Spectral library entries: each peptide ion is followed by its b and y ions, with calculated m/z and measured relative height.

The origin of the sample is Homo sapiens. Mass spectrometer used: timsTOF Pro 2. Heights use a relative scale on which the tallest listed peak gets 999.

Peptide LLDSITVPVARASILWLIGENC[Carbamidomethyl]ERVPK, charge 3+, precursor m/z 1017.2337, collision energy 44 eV
	244.166=654 = y2
	429.234=547 = b4
	542.318=559 = b5
	583.351=528 = b11(2+)
	601.303=968 = y10(2+)
	718.927=553 = b14(2+)
	775.469=377 = b15(2+)
	807.427=314 = y13(2+)
	925.051=792 = b17(2+)
	943.004=710 = y16(2+)
	1021.054=999 = y17(2+)
	1031.494=553 = y8
	1088.515=63 = y9
	1154.633=452 = y20(2+)
	1254.691=785 = y22(2+)
	1314.683=283 = y11
	1323.763=157 = b13
	1403.768=603 = b25(2+)
	1412.263=364 = y25(2+)
	1549.931=515 = b15

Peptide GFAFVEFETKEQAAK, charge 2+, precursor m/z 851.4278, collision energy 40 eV
	276.134=414 = b3
	289.187=999 = y3
	423.203=757 = b4
	522.271=656 = b5
	546.288=671 = y5
	674.383=414 = y6
	775.431=70 = y7
	904.473=562 = y8
	927.425=398 = b8
	1051.542=593 = y9
	1156.567=554 = b10
	1180.584=835 = y10
	1279.653=406 = y11
	1285.610=148 = b11
	1497.758=531 = y13

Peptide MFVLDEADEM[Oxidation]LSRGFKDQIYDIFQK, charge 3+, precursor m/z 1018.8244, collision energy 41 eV
	275.171=751 = y2
	279.116=759 = b2
	378.185=434 = b3
	491.269=643 = b4
	535.324=527 = y4
	606.296=651 = b5
	649.343=728 = y10(2+)
	650.351=503 = y5
	813.414=681 = y6
	1121.530=565 = b19(2+)
	1160.568=604 = y19(2+)
	1169.584=999 = y9
	1225.089=658 = y20(2+)
	1260.575=674 = b21(2+)
	1282.602=418 = y21(2+)
	1339.144=798 = y22(2+)